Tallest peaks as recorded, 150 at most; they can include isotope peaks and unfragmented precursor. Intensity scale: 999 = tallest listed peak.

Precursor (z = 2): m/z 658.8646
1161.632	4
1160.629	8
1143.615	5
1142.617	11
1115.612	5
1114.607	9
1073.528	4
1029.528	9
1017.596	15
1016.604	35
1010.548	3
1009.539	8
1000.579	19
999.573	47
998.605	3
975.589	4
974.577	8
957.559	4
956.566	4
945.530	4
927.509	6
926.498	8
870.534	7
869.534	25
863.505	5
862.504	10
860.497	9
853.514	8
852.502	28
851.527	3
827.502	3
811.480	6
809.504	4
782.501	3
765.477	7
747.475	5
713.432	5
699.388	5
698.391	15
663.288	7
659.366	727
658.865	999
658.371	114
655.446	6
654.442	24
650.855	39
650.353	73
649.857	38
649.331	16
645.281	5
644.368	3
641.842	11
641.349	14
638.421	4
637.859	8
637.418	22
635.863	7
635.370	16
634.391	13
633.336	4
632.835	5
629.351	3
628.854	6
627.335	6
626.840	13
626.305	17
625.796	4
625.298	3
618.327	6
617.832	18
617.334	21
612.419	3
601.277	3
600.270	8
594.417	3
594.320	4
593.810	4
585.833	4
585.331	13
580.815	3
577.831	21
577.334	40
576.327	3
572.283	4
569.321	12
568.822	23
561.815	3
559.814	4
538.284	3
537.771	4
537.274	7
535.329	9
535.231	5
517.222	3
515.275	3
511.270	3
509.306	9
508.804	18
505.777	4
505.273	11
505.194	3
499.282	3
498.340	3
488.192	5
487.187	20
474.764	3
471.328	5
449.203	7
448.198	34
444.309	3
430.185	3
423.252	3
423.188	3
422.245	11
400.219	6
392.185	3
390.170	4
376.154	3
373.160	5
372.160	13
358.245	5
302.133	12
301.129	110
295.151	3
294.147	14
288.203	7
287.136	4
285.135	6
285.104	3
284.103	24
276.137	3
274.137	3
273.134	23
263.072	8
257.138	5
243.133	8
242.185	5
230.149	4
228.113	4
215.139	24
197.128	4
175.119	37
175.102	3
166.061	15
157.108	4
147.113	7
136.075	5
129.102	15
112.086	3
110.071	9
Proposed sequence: YHFSQPIRLR (secure, 99%)
PTMs: none | Mass error: -0.2 ppm | Matched intensity: 76% | Cleavages seen: 8 of 9 | Precursor neutral mass: 1315.715 Da | Residues whose order the peaks leave open: P6-I7
Assignments: Imm-H (110.07) | Imm-R-NH3 (112.09) | Imm-Y (136.08) | y1-H2O (157.11) | y1 (175.12) | HF-CO internal (257.14) | a2 (273.13) | a2 M+1 (274.14) | HF internal (285.14) | y2 (288.20) | b2 (301.13) | b2 M+1 (302.13) | b6-NH3²⁺ (372.16) | b3-H2O (430.19) | y3 (444.31) | b3 (448.20) | b3 M+1 (449.20) | y8²⁺ (508.80) | y8²⁺ M+1 (509.31) | b4-H2O (517.22) | b4 (535.23) | y9-NH3²⁺ (568.82) | y9-NH3²⁺ M+1 (569.32) | y9²⁺ (577.33) | y9²⁺ M+1 (577.83) | y5-NH3 (637.42) | y5-NH3 M+1 (638.42) | b5-H2O (645.28) | precursor-H2O²⁺ (649.86) | precursor-NH3²⁺ (650.35) | precursor-NH3²⁺ M+1 (650.86) | y5 (654.44) | y5 M+1 (655.45) | precursor²⁺ (658.87) | precursor²⁺ M+1 (659.37) | b5 (663.29) | y6-NH3 (765.48) | y6 (782.50) | y7-H2O (851.53) | y7-NH3 (852.50) | y7 (869.53) | y7 M+1 (870.53) | y8-NH3 (999.57) | y8-NH3 M+1 (1000.58) | y8 (1016.60) | b8 (1029.53) | b9 (1142.62) | b9 M+1 (1143.62)

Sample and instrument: The sample: run type: standard. Fragmented by HCD. Sample: chemically synthesised peptides.